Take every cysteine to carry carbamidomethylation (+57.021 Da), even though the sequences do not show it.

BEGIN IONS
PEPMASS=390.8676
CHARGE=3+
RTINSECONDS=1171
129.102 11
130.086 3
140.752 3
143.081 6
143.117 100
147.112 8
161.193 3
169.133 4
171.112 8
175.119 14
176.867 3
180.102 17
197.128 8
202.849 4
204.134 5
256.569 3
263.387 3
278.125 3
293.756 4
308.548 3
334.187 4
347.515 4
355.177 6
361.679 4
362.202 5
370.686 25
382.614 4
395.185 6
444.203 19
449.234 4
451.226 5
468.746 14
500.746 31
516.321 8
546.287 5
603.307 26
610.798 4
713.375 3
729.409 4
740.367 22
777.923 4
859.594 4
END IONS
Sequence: GILM[+15.9949]HGPSGTGK (confidence 0.99)
Mods: oxidation on M4 | Formula: C49H83N15O16S | Backbone bonds with an ion: 9 of 11 | Protein match: AAA family ATPase, CDC48 subfamily protein (cdc48-6, A0A060HU21) | Residues: 486-497 | Protein's organism: Nitrososphaera viennensis | Stretches of unproven order: G1-I2, G9-T10
Peak identities: y1-H2O (129.10); y1-NH3 (130.09); a2 (143.12); y1 (147.11); b2 (171.11); y2 (204.13); y4 (362.20); y8++ (370.69); y9++ (444.20); y5 (449.23); y10-CH4SO++ (468.75); y10++ (500.75); y6 (546.29); y7 (603.31); y8 (740.37)

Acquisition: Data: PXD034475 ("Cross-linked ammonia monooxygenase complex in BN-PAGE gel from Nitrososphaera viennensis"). The sample derives from Nitrososphaera viennensis EN76. Conditions of this sample: strain: EN76; material: membrane protein complex (ammonia monooxygenase band); treatment: DSSO cross-linking; medium: freshwater medium with ammonium chloride and pyruvate, continuous culture; extract: DDM membrane extract, BN-PAGE band 7. Digestion of the proteins employed trypsin. Peptides were fragmented with HCD and the spectra were recorded on Q Exactive HF.